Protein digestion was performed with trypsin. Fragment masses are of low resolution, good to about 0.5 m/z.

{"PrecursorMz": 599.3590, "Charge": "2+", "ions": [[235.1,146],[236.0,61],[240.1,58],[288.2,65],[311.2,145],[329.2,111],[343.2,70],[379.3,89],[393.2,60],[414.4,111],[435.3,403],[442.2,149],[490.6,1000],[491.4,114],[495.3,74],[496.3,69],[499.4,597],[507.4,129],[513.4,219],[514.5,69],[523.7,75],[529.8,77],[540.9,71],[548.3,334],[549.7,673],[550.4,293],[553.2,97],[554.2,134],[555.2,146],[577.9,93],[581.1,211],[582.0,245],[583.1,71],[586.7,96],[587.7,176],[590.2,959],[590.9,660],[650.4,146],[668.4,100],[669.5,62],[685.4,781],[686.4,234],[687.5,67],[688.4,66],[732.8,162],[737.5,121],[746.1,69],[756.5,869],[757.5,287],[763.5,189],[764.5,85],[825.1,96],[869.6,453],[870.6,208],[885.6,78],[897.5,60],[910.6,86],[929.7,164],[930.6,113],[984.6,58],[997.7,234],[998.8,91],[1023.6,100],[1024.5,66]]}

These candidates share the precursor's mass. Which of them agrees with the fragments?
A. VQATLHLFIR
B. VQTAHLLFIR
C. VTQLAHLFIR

Candidate C. Number of matched b and y ions: 11 for A, 10 for B and 17 for C.

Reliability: secure, 99%
Matched peaks:
288.2	y2
311.2	b3-H2O
329.2	b3
343.2	y5++
414.4	a4
435.3	y3
442.2	b4
495.3	b5-H2O
499.4	y8++
513.4	b5
514.5	b5 13C
540.9	y9-H2O++
548.3	y4
590.2	prec-H2O++
650.4	b6
668.4	y5-NH3
685.4	y5
686.4	y5 13C
756.5	y6
757.5	y6 13C
763.5	b7
764.5	b7 13C
869.6	y7
870.6	y7 13C
910.6	b8
997.7	y8
998.8	y8 13C
1023.6	b9
1024.5	b9 13C